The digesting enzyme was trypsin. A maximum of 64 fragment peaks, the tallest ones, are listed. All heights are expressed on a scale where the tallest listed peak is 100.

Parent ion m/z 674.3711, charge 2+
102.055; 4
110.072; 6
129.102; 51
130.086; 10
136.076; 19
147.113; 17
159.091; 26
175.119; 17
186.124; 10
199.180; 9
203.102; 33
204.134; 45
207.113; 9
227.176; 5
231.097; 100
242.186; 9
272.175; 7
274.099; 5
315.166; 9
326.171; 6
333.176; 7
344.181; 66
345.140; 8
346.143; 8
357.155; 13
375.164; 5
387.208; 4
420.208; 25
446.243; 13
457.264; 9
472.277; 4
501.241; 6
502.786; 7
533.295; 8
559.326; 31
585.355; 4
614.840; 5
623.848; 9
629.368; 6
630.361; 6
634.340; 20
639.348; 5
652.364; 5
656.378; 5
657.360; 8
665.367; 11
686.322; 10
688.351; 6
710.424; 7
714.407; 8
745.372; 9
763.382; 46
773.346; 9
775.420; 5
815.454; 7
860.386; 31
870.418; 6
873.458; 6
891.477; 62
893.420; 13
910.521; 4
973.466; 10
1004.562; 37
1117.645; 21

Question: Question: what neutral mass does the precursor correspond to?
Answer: In daltons, 1346.728, from (m/z − 1.00728) × 2.

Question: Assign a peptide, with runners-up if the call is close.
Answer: {"TELLKETISEGK": "99%"}

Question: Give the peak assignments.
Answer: 102.055: imm E, 129.102: y1-H2O, 130.086: y1-NH3, 147.113: y1, 186.124: y2-H2O, 199.180: internal LL-CO, 203.102: a2, 204.134: y2, 227.176: internal LL, 231.097: b2, 242.186: internal LK, 315.166: y3-H2O, 326.171: b3-H2O, 333.176: y3, 344.181: b3, 420.208: y4, 446.243: y8++, 457.264: b4, 472.277: internal LKET, 502.786: y9++, 533.295: y5, 559.326: y10++, 585.355: b5, 614.840: y11-H2O++, 623.848: y11++, 634.340: y6, 665.367: prec-H2O++, 714.407: b6, 745.372: y7-H2O, 763.382: y7, 815.454: b7, 891.477: y8, 910.521: b8-H2O, 1004.562: y9, 1117.645: y10

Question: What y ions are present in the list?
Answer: y1, y2, y3, y4, y5, y6, y7, y8, y9, y10 and y11.

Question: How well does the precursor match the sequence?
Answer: Theory gives m/z 674.3719; the error is then -1.2 ppm.

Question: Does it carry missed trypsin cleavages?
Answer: 1: after K5.

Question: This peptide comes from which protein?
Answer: Myelin-oligodendrocyte glycoprotein (Mog, Q61885), residues 97 to 108.